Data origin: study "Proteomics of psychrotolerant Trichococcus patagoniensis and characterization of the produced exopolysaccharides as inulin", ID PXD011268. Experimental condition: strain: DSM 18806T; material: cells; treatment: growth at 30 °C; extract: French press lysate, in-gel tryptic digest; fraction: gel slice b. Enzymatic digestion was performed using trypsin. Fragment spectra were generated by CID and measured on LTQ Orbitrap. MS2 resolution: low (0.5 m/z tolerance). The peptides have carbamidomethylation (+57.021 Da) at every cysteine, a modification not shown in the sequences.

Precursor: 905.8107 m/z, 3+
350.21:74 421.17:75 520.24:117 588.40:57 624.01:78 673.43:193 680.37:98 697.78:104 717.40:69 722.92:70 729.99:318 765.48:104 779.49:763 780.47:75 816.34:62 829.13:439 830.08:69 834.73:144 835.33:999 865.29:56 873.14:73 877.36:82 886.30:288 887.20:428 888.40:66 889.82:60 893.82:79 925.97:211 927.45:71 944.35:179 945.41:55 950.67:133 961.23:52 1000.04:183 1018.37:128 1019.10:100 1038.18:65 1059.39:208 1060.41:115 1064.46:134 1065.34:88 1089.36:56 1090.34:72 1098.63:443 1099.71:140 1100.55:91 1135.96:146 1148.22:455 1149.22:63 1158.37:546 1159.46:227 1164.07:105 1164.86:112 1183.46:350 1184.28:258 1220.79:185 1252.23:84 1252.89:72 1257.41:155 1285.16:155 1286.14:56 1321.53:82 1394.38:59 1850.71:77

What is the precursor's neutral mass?
2714.410 Da, found by subtracting 1.00728 from the m/z and multiplying the difference by 3.

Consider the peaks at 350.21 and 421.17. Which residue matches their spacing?
The peaks are 70.96 apart, matching alanine (A) with residue mass 71.04.

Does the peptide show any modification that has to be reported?
Modifications to report: none.

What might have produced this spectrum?
VLHAVCGKPMVEHVVDQVEAAGIEK, 99%

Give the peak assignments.
717.40 y7 | 816.34 y8 | 944.35 y9 | 1059.39 y10 | 1158.37 y11 | 1257.41 y12 | 1394.38 y13 | 697.78 y13++ | 1850.71 y17 | 925.97 y17++ | 1018.37 y19++ | 1098.63 y20++ | 1148.22 y21++ | 1183.46 y22++ | 1252.23 y23++ | 835.33 y23+++ | 350.21 b3 | 421.17 b4 | 520.24 b5 | 680.37 b6 | 865.29 b8 | 1321.53 b12 | 729.99 b13++ | 779.49 b14++ | 829.13 b15++ | 886.30 b16++ | 950.67 b17++ | 1000.04 b18++ | 1064.46 b19++ | 1135.96 b21++ | 1164.07 b22++ | 1220.79 b23++ | 1285.16 b24++ | 927.45 y9-NH3 | 1089.36 y20-H2O++ | 877.36 y16++ or b16-H2O++ | 1060.41 y10 13C | 1159.46 y11 13C

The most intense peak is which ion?
The m/z 835.33 peak is y23+++, meaning the last 23 residues (HAVCGKPMVEHVVDQVEAAGIEK), charge 3+.